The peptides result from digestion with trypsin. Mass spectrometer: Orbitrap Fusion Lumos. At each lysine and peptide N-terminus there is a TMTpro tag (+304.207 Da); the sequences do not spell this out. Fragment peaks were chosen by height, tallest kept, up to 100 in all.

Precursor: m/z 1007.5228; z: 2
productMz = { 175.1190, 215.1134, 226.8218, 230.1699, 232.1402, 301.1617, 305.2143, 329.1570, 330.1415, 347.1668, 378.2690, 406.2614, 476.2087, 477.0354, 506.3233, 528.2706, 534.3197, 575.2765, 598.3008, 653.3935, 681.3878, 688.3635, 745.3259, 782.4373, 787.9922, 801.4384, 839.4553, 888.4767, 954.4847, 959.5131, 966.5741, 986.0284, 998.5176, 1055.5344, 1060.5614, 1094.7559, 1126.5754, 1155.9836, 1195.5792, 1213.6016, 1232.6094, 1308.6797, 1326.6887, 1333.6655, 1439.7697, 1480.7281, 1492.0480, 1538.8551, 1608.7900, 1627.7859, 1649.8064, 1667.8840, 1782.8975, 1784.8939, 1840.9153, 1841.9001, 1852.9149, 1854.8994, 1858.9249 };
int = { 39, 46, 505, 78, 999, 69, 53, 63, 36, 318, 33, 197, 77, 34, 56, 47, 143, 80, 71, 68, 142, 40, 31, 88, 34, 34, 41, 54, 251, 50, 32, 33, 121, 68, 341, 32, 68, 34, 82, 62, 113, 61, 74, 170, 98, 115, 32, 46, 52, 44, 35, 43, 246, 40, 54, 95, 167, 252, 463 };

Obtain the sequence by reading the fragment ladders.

Precursor at m/z 1007.5228 and 2+, hence neutral mass 2013.031 Da.

y ions: C-terminus first, starting mass water plus a proton (19.018):
y1 175.1190: +156.1012 = R
y2 232.1402: +57.0212 = G
y3 347.1668: +115.0266 = perhaps D
y4 476.2087: +129.0419 = E
y5 575.2765: +99.0678 = V
y6 688.3635: +113.0870 = L/I
y7 801.4384: +113.0749 = L/I
y8 888.4767: +87.0383 = S
y9 959.5131: +71.0364 = A
y10 1060.5614: +101.0483 = T
y12 1232.6094: +172.0480 = perhaps D + G (order unknown)
y13 1333.6655: +101.0561 = T
y14 1480.7281: +147.0626 = F
y15 1608.7900: +128.0619 = Q
The last y ion falls 405.25 short of MH+, which corresponds to T with the terminal +304.21

Series: b; read from: N-terminus; start: a proton (1.007):
b1 406.2614: +405.2541 = T with the terminal +304.21
b2 534.3197: +128.0583 = Q
b3 681.3878: +147.0681 = F
b4 782.4373: +101.0495 = T
b5 839.4553: +57.0180 = G
b6 954.4847: +115.0294 = D
b7 1055.5344: +101.0497 = T
b8 1126.5754: +71.0410 = A
b9 1213.6016: +87.0262 = S
b10 1326.6887: +113.0871 = L/I
b11 1439.7697: +113.0810 = L/I
b13 1667.8840: +228.1143 = perhaps D + L/I, or E + V (order unknown)
b14 1782.8975: +115.0135 = perhaps D
Gap from the last b ion to MH+ - H2O: 213.13 = perhaps G + R, or N + V (order unknown)

Combined: TQFTGDTASLLVE[115.0135 Da]GR. These steps give only the mass of each gap. L is written for L/I.

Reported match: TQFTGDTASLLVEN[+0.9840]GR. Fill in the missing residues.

Gap 115.0135 -> N[+0.9840] (115.027)
Total: 2013.034 Da calculated, 2013.031 Da from the precursor.

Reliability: very high, 99%
Labelled peaks:
mz,ion
175.1190,y1
215.1134,y2-17
232.1402,y2
305.2143,tag ion
329.1570,y3-18
330.1415,y3-17
347.1668,y3
378.2690,a1
406.2614,b1
476.2087,y4
506.3233,a2
534.3197,b2
575.2765,y5
653.3935,a3
681.3878,b3
688.3635,y6
782.4373,b4
801.4384,y7
839.4553,b5
888.4767,y8
954.4847,b6
959.5131,y9
998.5176,precursor-18^2
1055.5344,b7
1060.5614,y10
1126.5754,b8
1195.5792,b9-18
1213.6016,b9
1232.6094,y12
1308.6797,b10-18
1326.6887,b10
1333.6655,y13
1439.7697,b11
1480.7281,y14
1608.7900,y15
1667.8840,b13
1782.8975,b14